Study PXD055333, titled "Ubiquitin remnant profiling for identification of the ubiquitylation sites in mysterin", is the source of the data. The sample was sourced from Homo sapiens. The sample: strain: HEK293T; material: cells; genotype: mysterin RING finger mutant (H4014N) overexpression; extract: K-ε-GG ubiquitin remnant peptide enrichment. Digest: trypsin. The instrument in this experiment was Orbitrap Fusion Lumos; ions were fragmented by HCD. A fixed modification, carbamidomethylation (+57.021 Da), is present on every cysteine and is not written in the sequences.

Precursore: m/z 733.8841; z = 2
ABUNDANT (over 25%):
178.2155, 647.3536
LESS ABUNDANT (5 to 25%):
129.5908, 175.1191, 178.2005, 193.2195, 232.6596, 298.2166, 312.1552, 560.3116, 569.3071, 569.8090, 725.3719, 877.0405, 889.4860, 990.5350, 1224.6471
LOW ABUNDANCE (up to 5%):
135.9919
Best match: ELSFTK(gg)SSQAVR
Estimated confidence: 99%
Molecular formula: C62H103N19O22
Explained intensity: 49%
Backbone bonds with an ion: 7 of 11
From protein: E3 ubiquitin-protein ligase TRIM47 (TRIM47, Q96LD4)
Residues: 356-367
Measured neutral mass: 1465.754 Da
Stretches of unproven order: E1-L2, S8-V11
Explained peaks: 175.1191 -> y1, 312.1552 -> b3-H2O, 560.3116 -> y5, 569.3071 -> y9 2+, 569.8090 -> y9 2+ M+1, 647.3536 -> y6, 725.3719 -> precursor-NH3 2+, 889.4860 -> y7, 990.5350 -> y8, 1224.6471 -> y10